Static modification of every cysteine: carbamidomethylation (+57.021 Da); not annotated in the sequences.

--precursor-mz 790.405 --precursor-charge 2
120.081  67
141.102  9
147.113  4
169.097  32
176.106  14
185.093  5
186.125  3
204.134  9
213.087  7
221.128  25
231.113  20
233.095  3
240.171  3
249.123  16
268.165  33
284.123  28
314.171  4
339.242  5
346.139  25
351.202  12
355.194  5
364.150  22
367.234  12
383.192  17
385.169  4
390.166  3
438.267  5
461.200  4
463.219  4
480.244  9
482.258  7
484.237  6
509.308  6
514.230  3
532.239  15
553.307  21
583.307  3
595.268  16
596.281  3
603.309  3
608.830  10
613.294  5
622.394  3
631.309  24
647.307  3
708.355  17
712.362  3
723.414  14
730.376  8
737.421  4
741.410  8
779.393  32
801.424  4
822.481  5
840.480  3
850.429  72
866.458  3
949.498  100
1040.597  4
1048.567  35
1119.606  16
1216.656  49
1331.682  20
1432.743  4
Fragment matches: 147.11 = y1, 204.13 = y2, 351.20 = y3, 480.24 = y4, 595.27 = y5, 708.36 = y6, 779.39 = y7, 850.43 = y8, 949.50 = y9, 1048.57 = y10, 1119.61 = y11, 1216.66 = y12, 608.83 = y12^2+, 1331.68 = y13, 1432.74 = y14, 249.12 = b2, 364.15 = b3, 461.20 = b4, 532.24 = b5, 631.31 = b6, 730.38 = b7, 186.13 = y2-H2O, 463.22 = y4-NH3, 231.11 = b2-H2O, 346.14 = b3-H2O, 514.23 = b5-H2O, 613.29 = b6-H2O, 712.36 = b7-H2O, 221.13 = a2, 603.31 = a6, 141.10 = internal-PA-CO, 169.10 = internal-PA, 185.09 = internal-DP-CO, 213.09 = internal-DP, 268.17 = internal-PAV, 284.12 = internal-DPA, 367.23 = internal-PAVV, 383.19 = internal-DPAV, 385.17 = internal-TDPA, 438.27 = internal-PAVVA, 509.31 = internal-PAVVAA, 120.08 = immonium F
Proposed sequence: FTDPAVVAAIDEFGK
Assignment confidence: 99%
Modifications: none
Explained intensity: 86%
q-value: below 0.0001
Residues whose order the peaks leave open: none

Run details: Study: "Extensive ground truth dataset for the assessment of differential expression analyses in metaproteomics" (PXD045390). The protease used was trypsin. Instrument and fragmentation method: Orbitrap Exploris 480, HCD.